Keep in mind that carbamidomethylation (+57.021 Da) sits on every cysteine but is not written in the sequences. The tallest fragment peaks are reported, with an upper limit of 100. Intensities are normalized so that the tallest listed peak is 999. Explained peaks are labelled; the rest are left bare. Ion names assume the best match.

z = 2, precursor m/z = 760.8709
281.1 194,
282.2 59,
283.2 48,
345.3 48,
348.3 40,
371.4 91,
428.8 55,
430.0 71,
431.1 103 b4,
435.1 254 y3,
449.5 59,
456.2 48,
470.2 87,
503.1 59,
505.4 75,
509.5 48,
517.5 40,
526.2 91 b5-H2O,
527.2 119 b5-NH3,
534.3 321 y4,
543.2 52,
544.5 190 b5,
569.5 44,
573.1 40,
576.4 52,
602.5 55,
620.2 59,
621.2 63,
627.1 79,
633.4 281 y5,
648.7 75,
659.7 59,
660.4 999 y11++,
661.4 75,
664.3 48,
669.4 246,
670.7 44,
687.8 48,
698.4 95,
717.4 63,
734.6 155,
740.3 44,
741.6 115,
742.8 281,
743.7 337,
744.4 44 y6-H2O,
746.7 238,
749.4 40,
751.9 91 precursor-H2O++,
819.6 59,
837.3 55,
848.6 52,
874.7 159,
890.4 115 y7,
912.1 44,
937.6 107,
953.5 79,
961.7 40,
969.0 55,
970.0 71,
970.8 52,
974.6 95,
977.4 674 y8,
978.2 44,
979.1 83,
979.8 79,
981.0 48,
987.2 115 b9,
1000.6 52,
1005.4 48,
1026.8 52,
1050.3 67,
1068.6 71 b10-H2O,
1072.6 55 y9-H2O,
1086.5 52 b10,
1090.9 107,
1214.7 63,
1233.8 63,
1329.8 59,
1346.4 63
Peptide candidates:
- SNDNLSQEVVM[+15.9949]LR - 0.99
Mods: oxidation on M11; Calculated monoisotopic mass: 1519.7301 Da; Matched intensity: 41%; Backbone bonds with an ion: 7 of 12; Order taken from the database: S1-N2, D3-N4, Q7-E8, M11-R13

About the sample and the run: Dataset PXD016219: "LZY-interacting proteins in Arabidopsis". Source organism: Arabidopsis thaliana. Recorded for this sample: material: whole seedlings; time: 2 weeks old; extract: anti-GFP immunoprecipitate. The proteins were cleaved with trypsin. The mass spectrometer was LTQ Orbitrap. Fragment tolerance: 0.5 m/z.